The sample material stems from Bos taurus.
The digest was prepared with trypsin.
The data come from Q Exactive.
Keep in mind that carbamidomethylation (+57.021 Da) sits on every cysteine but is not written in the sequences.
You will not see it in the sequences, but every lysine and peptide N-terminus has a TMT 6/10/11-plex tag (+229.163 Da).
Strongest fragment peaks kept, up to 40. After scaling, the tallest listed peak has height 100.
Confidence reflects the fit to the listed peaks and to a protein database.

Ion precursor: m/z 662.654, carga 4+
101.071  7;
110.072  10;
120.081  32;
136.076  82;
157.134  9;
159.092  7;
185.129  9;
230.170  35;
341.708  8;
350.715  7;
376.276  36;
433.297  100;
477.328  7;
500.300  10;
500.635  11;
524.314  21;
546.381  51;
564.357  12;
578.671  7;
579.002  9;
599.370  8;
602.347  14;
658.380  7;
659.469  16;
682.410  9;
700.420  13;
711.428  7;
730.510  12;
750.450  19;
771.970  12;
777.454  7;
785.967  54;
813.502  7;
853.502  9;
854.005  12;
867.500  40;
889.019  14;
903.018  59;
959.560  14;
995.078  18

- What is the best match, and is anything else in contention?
  ELRRPYTVAIAAYALALLGK - 90%

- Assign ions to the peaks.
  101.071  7 unassigned;
110.072  10 unassigned;
120.081  32 unassigned;
136.076  82 imm. Y;
157.134  9 internal-AI-CO;
159.092  7 unassigned;
185.129  9 internal-AI;
230.170  35 whole tag;
341.708  8 unassigned;
350.715  7 unassigned;
376.276  36 y(1);
433.297  100 y(2);
477.328  7 unassigned;
500.300  10 unassigned;
500.635  11 b(11) 3+;
524.314  21 b(12) 3+;
546.381  51 y(3);
564.357  12 unassigned;
578.671  7 b(13) 3+;
579.002  9 b(13) 3+ isotope;
599.370  8 unassigned;
602.347  14 b(14) 3+;
658.380  7 unassigned;
659.469  16 y(4);
682.410  9 unassigned;
700.420  13 unassigned;
711.428  7 unassigned;
730.510  12 y(5);
750.450  19 b(11) 2+;
771.970  12 unassigned;
777.454  7 b(12)-NH3 2+;
785.967  54 b(12) 2+;
813.502  7 unassigned;
853.502  9 unassigned;
854.005  12 unassigned;
867.500  40 b(13) 2+;
889.019  14 unassigned;
903.018  59 b(14) 2+;
959.560  14 b(15) 2+;
995.078  18 b(16) 2+

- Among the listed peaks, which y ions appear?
  y1, y2, y3, y4 and y5.

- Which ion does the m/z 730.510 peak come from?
  Peak at m/z 730.510, assigned y(5): the last 5 residues (ALLGK), charge 1+.

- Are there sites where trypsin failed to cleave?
  The peptide has 1, after R3.